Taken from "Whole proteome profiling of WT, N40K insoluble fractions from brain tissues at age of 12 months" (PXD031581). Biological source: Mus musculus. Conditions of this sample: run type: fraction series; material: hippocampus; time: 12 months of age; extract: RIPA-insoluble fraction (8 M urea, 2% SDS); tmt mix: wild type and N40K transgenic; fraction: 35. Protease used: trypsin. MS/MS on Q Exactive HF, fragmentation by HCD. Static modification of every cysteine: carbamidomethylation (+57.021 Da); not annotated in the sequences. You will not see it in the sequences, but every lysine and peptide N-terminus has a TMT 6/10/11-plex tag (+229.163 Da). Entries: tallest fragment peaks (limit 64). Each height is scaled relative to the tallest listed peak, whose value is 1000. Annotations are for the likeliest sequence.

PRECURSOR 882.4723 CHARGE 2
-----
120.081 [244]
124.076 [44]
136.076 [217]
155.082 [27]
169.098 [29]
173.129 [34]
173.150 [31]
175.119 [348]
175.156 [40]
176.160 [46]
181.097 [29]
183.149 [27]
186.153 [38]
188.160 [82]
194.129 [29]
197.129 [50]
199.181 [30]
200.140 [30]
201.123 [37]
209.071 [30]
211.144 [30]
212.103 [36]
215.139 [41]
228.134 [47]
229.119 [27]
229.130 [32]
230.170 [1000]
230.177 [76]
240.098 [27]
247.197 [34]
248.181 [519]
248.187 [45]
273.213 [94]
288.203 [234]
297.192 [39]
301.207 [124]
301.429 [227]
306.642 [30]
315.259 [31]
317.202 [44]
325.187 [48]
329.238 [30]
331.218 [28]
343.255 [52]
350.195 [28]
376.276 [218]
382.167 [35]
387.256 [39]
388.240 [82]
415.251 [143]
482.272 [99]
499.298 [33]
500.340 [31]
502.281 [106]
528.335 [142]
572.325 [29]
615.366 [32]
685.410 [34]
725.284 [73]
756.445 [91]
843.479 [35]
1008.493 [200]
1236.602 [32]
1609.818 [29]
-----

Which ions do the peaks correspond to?
y1 175.119, y2 288.203, y5 499.298, y10 1008.493, y12 1236.602, b1 301.207, b2 415.251, b3 528.335, b5 756.445, b6 843.479, y5-NH3 482.272, a1 273.213, a2 387.256, a3 500.340, internal PGG 212.103, internal GGL 228.134, internal PGGL 325.187, imm. F 120.081, tag ion 230.170

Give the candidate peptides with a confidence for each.
* ANLLDSMFGSPGGLR, probability 0.99

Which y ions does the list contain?
y1, y2, y5, y10 and y12.

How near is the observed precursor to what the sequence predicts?
The calculated m/z equals 882.4692; accordingly, the error equals +3.5 ppm.